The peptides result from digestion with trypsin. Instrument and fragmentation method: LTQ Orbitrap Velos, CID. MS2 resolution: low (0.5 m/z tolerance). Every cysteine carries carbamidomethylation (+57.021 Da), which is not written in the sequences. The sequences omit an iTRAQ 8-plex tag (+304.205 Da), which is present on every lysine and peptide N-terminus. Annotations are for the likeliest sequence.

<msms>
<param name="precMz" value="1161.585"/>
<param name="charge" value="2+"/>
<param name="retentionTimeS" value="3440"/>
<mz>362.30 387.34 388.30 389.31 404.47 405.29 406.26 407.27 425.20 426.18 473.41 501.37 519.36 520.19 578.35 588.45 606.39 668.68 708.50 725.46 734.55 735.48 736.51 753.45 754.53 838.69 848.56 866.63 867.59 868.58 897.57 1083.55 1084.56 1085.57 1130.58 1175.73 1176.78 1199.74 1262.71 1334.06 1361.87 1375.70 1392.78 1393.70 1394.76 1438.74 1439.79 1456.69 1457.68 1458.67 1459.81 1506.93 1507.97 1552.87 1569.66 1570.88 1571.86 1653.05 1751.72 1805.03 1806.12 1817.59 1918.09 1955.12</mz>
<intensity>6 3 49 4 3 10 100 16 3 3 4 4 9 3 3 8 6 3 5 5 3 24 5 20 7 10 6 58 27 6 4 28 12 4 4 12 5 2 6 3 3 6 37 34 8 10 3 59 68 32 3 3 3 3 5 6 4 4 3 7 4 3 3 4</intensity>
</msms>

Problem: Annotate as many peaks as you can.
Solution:
* 425.20 = y(3)
* 1456.69 = y(12)
* 1569.66 = y(13)
* 406.26 = b(1)
* 519.36 = b(2)
* 606.39 = b(3)
* 753.45 = b(4)
* 866.63 = b(5)
* 1175.73 = b(8)
* 1361.87 = b(10)
* 1130.58 = y(9)-17
* 1438.74 = y(12)-18
* 501.37 = b(2)-18
* 588.45 = b(3)-18
* 735.48 = b(4)-18
* 848.56 = b(5)-18
* 578.35 = a(3)
* 725.46 = a(4)
* 838.69 = a(5)
* 407.27 = b(1) 13C
* 520.19 = b(2) 13C
* 736.51 = b(4)-18 13C
* 754.53 = b(4) 13C
* 867.59 = b(5) 13C
* 1176.78 = b(8) 13C
* 1439.79 = y(12)-18 13C

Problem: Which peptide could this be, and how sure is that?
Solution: TISFIPPDGEFELM(+15.99)SYR (confidence 99%)

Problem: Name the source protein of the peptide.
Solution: AP-1 complex subunit mu-1 (Ap1m1, Q32Q06, Rattus norvegicus), residues 252 to 268.

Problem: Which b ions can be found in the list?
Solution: b1, b2, b3, b4, b5, b8 and b10.